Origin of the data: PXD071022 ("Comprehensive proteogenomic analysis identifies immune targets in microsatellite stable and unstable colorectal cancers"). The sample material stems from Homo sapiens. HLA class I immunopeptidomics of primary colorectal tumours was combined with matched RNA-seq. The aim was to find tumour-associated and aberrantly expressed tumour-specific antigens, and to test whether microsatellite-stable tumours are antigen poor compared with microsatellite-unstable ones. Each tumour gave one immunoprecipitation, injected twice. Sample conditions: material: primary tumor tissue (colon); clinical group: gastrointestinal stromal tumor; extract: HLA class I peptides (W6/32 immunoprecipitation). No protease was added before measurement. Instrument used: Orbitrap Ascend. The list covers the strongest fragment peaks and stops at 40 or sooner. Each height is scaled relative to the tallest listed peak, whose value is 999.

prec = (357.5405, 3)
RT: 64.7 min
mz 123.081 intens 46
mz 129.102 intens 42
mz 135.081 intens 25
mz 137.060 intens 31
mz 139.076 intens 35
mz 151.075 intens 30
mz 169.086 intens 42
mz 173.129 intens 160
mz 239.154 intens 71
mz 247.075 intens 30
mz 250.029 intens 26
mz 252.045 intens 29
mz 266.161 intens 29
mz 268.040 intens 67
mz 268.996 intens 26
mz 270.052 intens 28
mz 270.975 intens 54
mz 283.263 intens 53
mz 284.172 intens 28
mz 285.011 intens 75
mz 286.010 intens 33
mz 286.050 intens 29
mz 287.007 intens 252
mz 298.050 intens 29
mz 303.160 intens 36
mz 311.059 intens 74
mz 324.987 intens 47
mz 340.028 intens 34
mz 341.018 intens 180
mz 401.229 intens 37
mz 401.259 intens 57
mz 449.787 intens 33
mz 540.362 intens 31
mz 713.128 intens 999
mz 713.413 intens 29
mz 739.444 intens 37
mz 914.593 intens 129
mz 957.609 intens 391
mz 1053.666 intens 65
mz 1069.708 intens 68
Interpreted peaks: 173.129 -> a2 | 129.102 -> y1-H2O | 739.444 -> y6 | 266.161 -> y2-H2O | 284.172 -> y2
Plausible peptides:
1. SIMDVLKHK (0.85)
Chemical formula: C47H83N13O13S | Calculated monoisotopic mass: 1069.5954 Da | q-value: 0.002 | Protein match: E3 ubiquitin-protein ligase UBR3 (UBR3, Q6ZT12) | Order not fixed by the main ion series: S1-M3, D4-K7, H8-K9